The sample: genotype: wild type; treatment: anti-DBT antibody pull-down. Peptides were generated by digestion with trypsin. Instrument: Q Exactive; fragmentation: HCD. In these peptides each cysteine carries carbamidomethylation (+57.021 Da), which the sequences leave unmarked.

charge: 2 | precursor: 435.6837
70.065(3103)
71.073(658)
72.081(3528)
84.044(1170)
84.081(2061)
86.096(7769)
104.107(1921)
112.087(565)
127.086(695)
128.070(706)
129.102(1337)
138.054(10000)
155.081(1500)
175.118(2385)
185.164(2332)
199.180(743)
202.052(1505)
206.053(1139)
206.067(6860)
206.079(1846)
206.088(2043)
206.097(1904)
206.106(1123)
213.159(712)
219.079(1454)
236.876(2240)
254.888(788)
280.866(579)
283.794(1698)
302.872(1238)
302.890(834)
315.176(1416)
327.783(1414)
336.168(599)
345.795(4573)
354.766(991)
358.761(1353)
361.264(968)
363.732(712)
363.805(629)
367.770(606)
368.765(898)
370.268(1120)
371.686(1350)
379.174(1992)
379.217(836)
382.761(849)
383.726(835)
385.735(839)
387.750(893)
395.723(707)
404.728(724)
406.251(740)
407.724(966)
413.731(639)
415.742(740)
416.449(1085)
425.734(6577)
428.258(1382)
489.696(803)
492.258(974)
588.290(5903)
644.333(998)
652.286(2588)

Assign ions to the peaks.
y1+ = 175.12, y3+ = 379.17, y4+ = 492.26, y5+ = 652.29, b2+ = 219.08, y3-CH4SO+ = 315.18, y4-CH4SO+ = 428.26, y5-CH4SO+ = 588.29, b2-CH4SO+ = 155.08, imm. L/I = 86.10, imm. R-NH3 = 112.09

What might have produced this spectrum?
AM(+15.99)CIGM(+15.99)R
Match probability: 98%
Not ruled out: none

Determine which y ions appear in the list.
y1, y3, y4 and y5.